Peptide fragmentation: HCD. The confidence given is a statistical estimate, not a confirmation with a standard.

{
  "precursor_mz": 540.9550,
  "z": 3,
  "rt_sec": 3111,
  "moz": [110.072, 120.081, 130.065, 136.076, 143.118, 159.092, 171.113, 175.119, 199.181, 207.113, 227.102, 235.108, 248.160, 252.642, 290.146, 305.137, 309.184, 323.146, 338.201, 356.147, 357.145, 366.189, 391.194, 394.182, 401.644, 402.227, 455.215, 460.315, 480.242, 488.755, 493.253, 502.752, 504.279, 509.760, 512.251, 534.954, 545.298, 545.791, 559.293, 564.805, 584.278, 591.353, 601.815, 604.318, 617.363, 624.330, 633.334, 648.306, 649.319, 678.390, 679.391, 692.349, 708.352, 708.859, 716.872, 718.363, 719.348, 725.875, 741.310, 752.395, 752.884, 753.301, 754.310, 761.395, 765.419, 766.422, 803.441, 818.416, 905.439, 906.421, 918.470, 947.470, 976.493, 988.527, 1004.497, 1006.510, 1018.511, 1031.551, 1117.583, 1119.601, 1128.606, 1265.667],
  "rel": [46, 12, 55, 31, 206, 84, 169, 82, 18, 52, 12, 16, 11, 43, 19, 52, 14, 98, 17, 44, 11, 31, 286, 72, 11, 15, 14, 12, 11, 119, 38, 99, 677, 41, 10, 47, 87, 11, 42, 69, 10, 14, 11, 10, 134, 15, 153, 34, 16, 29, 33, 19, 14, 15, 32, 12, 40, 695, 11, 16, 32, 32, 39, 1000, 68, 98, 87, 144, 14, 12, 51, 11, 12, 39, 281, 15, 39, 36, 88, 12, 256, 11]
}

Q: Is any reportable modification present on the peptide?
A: No, there is none to report.

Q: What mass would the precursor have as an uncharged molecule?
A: Neutral mass = 3 × (m/z − 1.00728) = 1619.843 Da.

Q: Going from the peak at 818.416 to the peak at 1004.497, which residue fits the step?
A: The step is 186.081; tryptophan (W) has residue mass 186.079 and matches it.

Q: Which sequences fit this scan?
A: VAGQHPLDWLLTDR (high)

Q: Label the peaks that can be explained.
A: imm H = 110.07 | a2 = 143.12 | imm W = 159.09 | b2 = 171.11 | y1 = 175.12 | y4++ = 252.64 | y2 = 290.15 | y5++ = 309.18 | int(GQH) = 323.15 | y3 = 391.19 | int(AGQH) = 394.18 | y6++ = 402.23 | b5 = 493.25 | b9++ = 502.75 | y4 = 504.28 | int(PLDW) = 512.25 | p-H2O+++ = 534.95 | b10++ = 559.29 | y9++ = 564.81 | y5 = 617.36 | y10-H2O++ = 624.33 | y10++ = 633.33 | y12-H2O++ = 716.87 | y12++ = 725.88 | y13-H2O++ = 752.40 | y13-NH3++ = 752.88 | y13++ = 761.40 | y6 = 803.44 | b8 = 818.42 | y7 = 918.47 | b9 = 1004.50 | y8 = 1031.55 | b10 = 1117.58 | y9 = 1128.61 | y10 = 1265.67